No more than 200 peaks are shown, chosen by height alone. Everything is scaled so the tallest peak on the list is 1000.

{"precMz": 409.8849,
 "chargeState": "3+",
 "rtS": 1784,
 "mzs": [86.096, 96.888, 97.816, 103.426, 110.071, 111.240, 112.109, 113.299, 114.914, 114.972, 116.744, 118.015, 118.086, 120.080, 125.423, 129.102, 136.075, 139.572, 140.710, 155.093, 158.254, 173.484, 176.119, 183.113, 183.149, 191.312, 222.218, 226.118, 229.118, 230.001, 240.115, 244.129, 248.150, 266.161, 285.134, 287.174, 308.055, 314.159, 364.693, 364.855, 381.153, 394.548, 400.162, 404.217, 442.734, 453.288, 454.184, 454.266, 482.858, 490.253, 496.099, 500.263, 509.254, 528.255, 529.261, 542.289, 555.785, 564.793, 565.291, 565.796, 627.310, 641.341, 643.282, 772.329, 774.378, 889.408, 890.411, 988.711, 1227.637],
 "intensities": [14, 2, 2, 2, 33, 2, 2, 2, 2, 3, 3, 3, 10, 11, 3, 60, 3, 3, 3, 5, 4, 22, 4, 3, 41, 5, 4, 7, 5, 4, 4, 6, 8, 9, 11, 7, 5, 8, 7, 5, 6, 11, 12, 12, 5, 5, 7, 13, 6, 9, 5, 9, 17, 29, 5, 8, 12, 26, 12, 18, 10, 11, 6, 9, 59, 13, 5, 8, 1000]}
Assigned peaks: 86.10 is Imm-L/I, 110.07 is Imm-H, 118.09 is y_1, 120.08 is Imm-F, 183.15 is a_2, 229.12 is y_2-18, 314.16 is y_5^2, 454.27 is b_4, 490.25 is y_4, 509.25 is y_8^2, 555.79 is b_9^2, 627.31 is y_5, 774.38 is y_6, 889.41 is y_7, 890.41 is y_7 M+1, 1227.64 is precursor
Candidate sequences:
1) PLKDFHKDEV - confident
Elemental formula: C56H86N14O17; Precursor error: +2.7 ppm; Matched intensity: 75%; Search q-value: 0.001; Protein match: GMP synthase [glutamine-hydrolyzing] (GMPS, P49915); Residues: 410-419; Species: Homo sapiens; Precursor neutral mass: 1226.633 Da

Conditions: The sample was obtained from Homo sapiens. The sample: run type: fraction series; strain: SK-N-MC expressing HLA-A*02:01; material: cells; health: Ewing sarcoma; treatment: untreated; extract: HLA class I peptides (bb7.2 immunoprecipitation); fraction: 4. The peptides went into the measurement without being digested by a protease. Acquired on Orbitrap Fusion.